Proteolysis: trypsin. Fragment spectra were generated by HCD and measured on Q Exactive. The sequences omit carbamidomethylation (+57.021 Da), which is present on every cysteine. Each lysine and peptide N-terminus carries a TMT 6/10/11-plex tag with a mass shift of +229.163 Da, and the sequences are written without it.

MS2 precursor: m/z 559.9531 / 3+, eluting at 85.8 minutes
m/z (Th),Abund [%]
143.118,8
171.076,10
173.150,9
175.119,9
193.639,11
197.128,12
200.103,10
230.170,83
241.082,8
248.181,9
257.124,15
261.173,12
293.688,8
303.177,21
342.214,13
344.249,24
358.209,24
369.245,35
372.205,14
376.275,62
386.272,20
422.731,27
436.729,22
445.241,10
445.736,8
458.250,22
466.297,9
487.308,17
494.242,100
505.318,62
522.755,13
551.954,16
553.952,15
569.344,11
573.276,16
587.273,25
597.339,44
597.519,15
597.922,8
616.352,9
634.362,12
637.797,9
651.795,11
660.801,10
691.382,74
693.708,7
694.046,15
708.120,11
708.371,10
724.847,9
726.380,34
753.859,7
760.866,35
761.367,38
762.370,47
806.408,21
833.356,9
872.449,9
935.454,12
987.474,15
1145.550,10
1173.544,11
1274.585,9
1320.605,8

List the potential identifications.
RPMEEDGEEK (firm, 99%)

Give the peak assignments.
{"b6(2+)": 494.242, "tag ion": 230.170, "y4": 691.382, "y1": 376.275, "y2": 505.318, "b3-NH3": 597.339, "b4-NH3": 726.380, "b8(2+)": 587.273, "b5(2+)": 436.729, "y5": 806.408, "b1": 386.272, "y2-H2O": 487.308, "p-H2O(3+)": 553.952, "b6": 987.474, "b4(2+)": 372.205, "b7(2+)": 522.755, "y3": 634.362, "y6": 935.454, "b9(2+)": 651.795, "b8": 1173.544, "b1(2+)": 193.639, "a8": 1145.550, "y3-H2O": 616.352, "y9-H2O(2+)": 637.797, "b2-NH3": 466.297, "y9-H2O": 1274.585, "b5": 872.449}

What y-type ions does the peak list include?
y1, y2, y3, y4, y5 and y6.